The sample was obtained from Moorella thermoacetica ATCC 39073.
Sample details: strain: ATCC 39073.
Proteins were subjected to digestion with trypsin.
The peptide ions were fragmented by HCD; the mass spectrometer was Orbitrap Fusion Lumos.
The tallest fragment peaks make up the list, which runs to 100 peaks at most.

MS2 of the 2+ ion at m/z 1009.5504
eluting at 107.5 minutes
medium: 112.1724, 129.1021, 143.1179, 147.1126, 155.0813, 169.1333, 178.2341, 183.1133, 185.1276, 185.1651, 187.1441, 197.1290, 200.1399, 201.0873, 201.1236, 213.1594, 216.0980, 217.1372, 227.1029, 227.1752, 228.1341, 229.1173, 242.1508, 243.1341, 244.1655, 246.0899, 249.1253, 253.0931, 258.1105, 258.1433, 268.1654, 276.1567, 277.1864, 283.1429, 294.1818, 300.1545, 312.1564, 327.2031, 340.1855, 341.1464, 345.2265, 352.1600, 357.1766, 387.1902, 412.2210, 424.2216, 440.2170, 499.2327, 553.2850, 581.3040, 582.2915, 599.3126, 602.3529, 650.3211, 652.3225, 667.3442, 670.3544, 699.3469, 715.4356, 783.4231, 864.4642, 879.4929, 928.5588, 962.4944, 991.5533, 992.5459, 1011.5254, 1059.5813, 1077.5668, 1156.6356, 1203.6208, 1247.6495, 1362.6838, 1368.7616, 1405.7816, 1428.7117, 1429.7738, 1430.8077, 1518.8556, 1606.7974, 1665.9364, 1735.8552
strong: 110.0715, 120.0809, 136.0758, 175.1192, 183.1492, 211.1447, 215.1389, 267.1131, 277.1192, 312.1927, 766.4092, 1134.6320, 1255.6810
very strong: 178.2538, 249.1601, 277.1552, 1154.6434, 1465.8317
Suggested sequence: LYFEPLTPENVLNVLEK [0.99]
PTMs: none | Molecular formula: C95H148N20O28 | Calculated mass: 2017.0772 Da | Error: +4.5 ppm | Intensity explained: 38% | Bonds covered: 11 of 16 | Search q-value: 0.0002 | Neutral mass: 2017.086 Da | Residues the ladder does not order: L1-Y2, P8-E9, N10-V11, N13-L15
Peaks accounted for: immonium F (120.0809), y1-H2O+ (129.1021), immonium Y (136.0758), y1+ (147.1126), a2+ (249.1601), y2-H2O+ (258.1433), y2+ (276.1567), b2+ (277.1552), internal PLT-H2O (294.1818), internal PLT (312.1927), internal NVL (327.2031), internal EPL (340.1855), internal PEN (341.1464), b3+ (424.2216), internal PENV (440.2170), y5+ (602.3529), b5+ (650.3211), internal PENVLN (667.3442), y6+ (715.4356), b7+ (864.4642), y8+ (928.5588), y10+ (1154.6434), y11+ (1255.6810), y12+ (1368.7616), y13+ (1465.8317)